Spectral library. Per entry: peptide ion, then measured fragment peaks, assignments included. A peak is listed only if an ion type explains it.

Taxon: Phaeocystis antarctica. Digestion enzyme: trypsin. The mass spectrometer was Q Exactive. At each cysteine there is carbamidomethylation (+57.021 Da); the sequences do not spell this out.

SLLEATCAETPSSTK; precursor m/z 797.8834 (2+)
mass=129.102, height=12 [y1-H2O+]
mass=173.128, height=83 [a2+]
mass=201.123, height=100 [b2+]
mass=519.276, height=25 [y5+]
mass=620.326, height=9 [y6+]
mass=820.406, height=9 [y8+]
mass=980.433, height=11 [y9+]
mass=1081.480, height=15 [y10+]
mass=1152.524, height=13 [y11+]
How sure: 99%

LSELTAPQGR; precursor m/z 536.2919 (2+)
mass=84.045, height=19 [Imm-E-H2O]
mass=86.097, height=100 [Imm-L/I]
mass=101.071, height=13 [Imm-Q]
mass=102.055, height=17 [Imm-E]
mass=173.128, height=8 [a2+]
mass=175.119, height=26 [y1+]
mass=183.112, height=9 [b2-H2O+]
mass=201.123, height=13 [b2+]
mass=457.251, height=8 [y4+]
mass=528.288, height=8 [y5+]
mass=629.331, height=14 [y6+]
How sure: 99%

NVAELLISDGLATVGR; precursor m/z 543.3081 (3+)
mass=158.092, height=6 [y1-NH3+]
mass=173.092, height=10 [AT internal]
mass=173.128, height=10 [IS-CO internal]
mass=175.119, height=31 [y1+]
mass=186.123, height=58 [a2+]
mass=199.180, height=12 [LL-CO internal]
mass=201.087, height=25 [AE internal]
mass=201.123, height=11 [IS internal]
mass=203.066, height=12 [SD internal]
mass=214.118, height=38 [b2+]
mass=215.114, height=11 [y2-NH3+]
mass=227.175, height=10 [LL internal]
mass=232.141, height=18 [y2+]
mass=285.155, height=15 [b3+]
mass=314.171, height=30 [AEL internal]
mass=331.207, height=23 [y3+]
mass=414.197, height=26 [b4+]
mass=427.258, height=12 [AELL internal]
mass=432.256, height=66 [y4+]
mass=503.293, height=100 [y5+]
mass=527.282, height=23 [b5+]
mass=616.376, height=15 [y6+]
mass=640.366, height=22 [b6+]
mass=673.399, height=49 [y7+]
mass=788.427, height=24 [y8+]
mass=857.443, height=11 [y9-H2O+]
mass=875.455, height=43 [y9+]
mass=970.521, height=9 [y10-H2O+]
mass=988.536, height=12 [y10+]
How sure: 99%

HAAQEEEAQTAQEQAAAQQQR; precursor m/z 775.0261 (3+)
mass=175.119, height=20 [y1+]
mass=200.103, height=28 [AQ internal]
mass=209.103, height=27 [b2+]
mass=240.098, height=18 [QE-H2O internal]
mass=258.109, height=20 [QE internal]
mass=283.140, height=15 [AQT-H2O internal]
mass=301.149, height=13 [AQT internal]
mass=303.178, height=17 [y2+]
mass=311.134, height=13 [AQE-H2O internal]
mass=329.147, height=13 [AQE internal]
mass=386.168, height=11 [QEQ internal]
mass=398.166, height=12 [b7++]
mass=408.200, height=17 [b4+]
mass=431.236, height=26 [y3+]
mass=433.684, height=18 [b8++]
mass=537.241, height=21 [b5+]
mass=539.234, height=50 [b10-H2O++]
mass=548.237, height=17 [b10++]
mass=559.295, height=36 [y4+]
mass=574.755, height=15 [b11-H2O++]
mass=630.331, height=78 [y5+]
mass=666.283, height=30 [b6+]
mass=701.369, height=100 [y6+]
mass=772.406, height=84 [y7+]
mass=795.326, height=55 [b7+]
mass=811.859, height=11 [b15++]
mass=866.363, height=49 [b8+]
mass=883.438, height=19 [y8-NH3+]
mass=900.462, height=54 [y8+]
mass=994.423, height=45 [b9+]
mass=1029.508, height=51 [y9+]
mass=1077.457, height=11 [b10-H2O+]
mass=1095.470, height=19 [b10+]
mass=1140.549, height=14 [y10-NH3+]
mass=1148.504, height=16 [b11-H2O+]
mass=1157.564, height=35 [y10+]
mass=1166.509, height=27 [b11+]
mass=1294.572, height=12 [b12+]
How sure: 99%

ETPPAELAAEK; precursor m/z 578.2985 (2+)
mass=84.045, height=11 [Imm-E-H2O]
mass=84.081, height=16 [Imm-K-NH3]
mass=86.097, height=38 [Imm-L/I]
mass=102.055, height=10 [a1+]
mass=129.102, height=25 [y1-H2O+]
mass=130.086, height=10 [y1-NH3+]
mass=147.113, height=24 [y1+]
mass=169.097, height=3 [PA internal]
mass=203.103, height=12 [a2+]
mass=213.087, height=12 [b2-H2O+]
mass=276.155, height=3 [y2+]
mass=298.138, height=3 [PAE internal]
mass=414.725, height=30 [y8++]
mass=418.229, height=3 [y4+]
mass=463.253, height=100 [y9++]
mass=531.313, height=4 [y5+]
mass=553.294, height=3 [PAELAA internal]
mass=660.357, height=4 [y6+]
mass=731.389, height=10 [y7+]
mass=828.443, height=34 [y8+]
mass=925.492, height=11 [y9+]
How sure: 99%